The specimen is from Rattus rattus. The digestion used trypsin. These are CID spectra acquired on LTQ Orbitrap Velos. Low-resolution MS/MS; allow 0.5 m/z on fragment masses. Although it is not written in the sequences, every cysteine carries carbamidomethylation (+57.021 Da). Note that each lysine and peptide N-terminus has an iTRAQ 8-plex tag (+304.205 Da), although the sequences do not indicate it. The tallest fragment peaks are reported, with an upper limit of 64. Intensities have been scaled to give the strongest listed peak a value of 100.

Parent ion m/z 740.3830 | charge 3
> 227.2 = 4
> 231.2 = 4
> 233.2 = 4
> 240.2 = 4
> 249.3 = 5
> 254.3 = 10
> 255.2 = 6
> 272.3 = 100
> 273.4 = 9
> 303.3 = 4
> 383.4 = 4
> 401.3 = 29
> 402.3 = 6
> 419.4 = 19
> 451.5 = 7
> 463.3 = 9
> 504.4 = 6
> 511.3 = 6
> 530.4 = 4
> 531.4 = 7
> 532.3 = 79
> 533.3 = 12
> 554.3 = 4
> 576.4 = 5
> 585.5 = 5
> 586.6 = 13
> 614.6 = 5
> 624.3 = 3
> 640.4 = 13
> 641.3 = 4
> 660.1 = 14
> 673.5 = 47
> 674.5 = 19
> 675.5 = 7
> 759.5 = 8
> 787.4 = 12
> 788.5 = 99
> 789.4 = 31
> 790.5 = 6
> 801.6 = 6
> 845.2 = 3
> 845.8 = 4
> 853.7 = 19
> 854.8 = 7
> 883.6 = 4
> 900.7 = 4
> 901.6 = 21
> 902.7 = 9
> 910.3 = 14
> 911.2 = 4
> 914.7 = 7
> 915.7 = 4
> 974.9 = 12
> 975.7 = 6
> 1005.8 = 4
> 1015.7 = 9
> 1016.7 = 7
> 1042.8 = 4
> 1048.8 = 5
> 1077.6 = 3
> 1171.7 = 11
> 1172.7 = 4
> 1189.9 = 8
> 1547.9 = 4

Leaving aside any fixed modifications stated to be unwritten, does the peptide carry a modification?
No modifications to list.

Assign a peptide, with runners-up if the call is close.
IQDALCALDDSQALEPR
How sure: secure, 98%

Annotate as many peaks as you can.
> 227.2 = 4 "?"
> 231.2 = 4 "?"
> 233.2 = 4 "?"
> 240.2 = 4 "?"
> 249.3 = 5 "?"
> 254.3 = 10 "y(2)-18"
> 255.2 = 6 "?"
> 272.3 = 100 "y(2)"
> 273.4 = 9 "?"
> 303.3 = 4 "?"
> 383.4 = 4 "y(3)-18"
> 401.3 = 29 "y(3)"
> 402.3 = 6 "y(3) isotope"
> 419.4 = 19 "?"
> 451.5 = 7 "?"
> 463.3 = 9 "?"
> 504.4 = 6 "?"
> 511.3 = 6 "?"
> 530.4 = 4 "?"
> 531.4 = 7 "?"
> 532.3 = 79 "?"
> 533.3 = 12 "?"
> 554.3 = 4 "?"
> 576.4 = 5 "?"
> 585.5 = 5 "y(5)"
> 586.6 = 13 "b(8)-18^2+"
> 614.6 = 5 "?"
> 624.3 = 3 "?"
> 640.4 = 13 "?"
> 641.3 = 4 "?"
> 660.1 = 14 "?"
> 673.5 = 47 "?"
> 674.5 = 19 "?"
> 675.5 = 7 "?"
> 759.5 = 8 "?"
> 787.4 = 12 "?"
> 788.5 = 99 "?"
> 789.4 = 31 "?"
> 790.5 = 6 "?"
> 801.6 = 6 "?"
> 845.2 = 3 "?"
> 845.8 = 4 "?"
> 853.7 = 19 "b(13)^2+"
> 854.8 = 7 "?"
> 883.6 = 4 "?"
> 900.7 = 4 "?"
> 901.6 = 21 "y(16)^2+"
> 902.7 = 9 "?"
> 910.3 = 14 "b(14)^2+"
> 911.2 = 4 "?"
> 914.7 = 7 "?"
> 915.7 = 4 "?"
> 974.9 = 12 "b(15)^2+"
> 975.7 = 6 "?"
> 1005.8 = 4 "b(6)"
> 1015.7 = 9 "?"
> 1016.7 = 7 "?"
> 1042.8 = 4 "?"
> 1048.8 = 5 "?"
> 1077.6 = 3 "?"
> 1171.7 = 11 "b(8)-18"
> 1172.7 = 4 "?"
> 1189.9 = 8 "?"
> 1547.9 = 4 "?"